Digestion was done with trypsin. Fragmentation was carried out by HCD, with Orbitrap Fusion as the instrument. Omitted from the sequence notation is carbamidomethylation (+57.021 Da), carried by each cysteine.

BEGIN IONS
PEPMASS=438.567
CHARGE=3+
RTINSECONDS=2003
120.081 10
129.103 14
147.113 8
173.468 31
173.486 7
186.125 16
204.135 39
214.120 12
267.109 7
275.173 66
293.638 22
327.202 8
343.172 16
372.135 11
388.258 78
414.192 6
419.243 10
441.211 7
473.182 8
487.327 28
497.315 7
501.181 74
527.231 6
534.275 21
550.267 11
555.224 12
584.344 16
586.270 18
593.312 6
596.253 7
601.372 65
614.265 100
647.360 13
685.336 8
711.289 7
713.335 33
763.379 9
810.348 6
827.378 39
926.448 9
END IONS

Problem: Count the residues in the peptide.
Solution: 12 amino acid residues.

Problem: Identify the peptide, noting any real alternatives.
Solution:
  SM[+15.9949]HELVNVLAGK	99%

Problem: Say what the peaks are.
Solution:
614.265 → b5
388.258 → y4
501.181 → b4
275.173 → y3
601.372 → y6
827.378 → b7
204.135 → y2
713.335 → b6
487.327 → y5
586.270 → a5
186.125 → y2-H2O
584.344 → y6-NH3
129.103 → y1-H2O
214.120 → internal VN
372.135 → b3
550.267 → b5-CH4SO
763.379 → b7-CH4SO
926.448 → b8
327.202 → internal LVN
685.336 → a6
147.113 → y1
473.182 → a4
596.253 → b5-H2O
267.109 → internal HE
810.348 → b7-NH3
414.192 → b7^2
527.231 → internal M[+15.9949]HEL

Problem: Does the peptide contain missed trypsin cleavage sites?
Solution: Zero.

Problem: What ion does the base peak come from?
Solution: Assignment for m/z 614.265: b5, i.e. the first 5 residues (SMHEL), charge 1+.

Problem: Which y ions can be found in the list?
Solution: y1, y2, y3, y4, y5 and y6.

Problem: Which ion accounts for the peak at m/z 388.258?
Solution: m/z 388.258 is due to y4, that is, the last 4 residues (LAGK), charge 1+.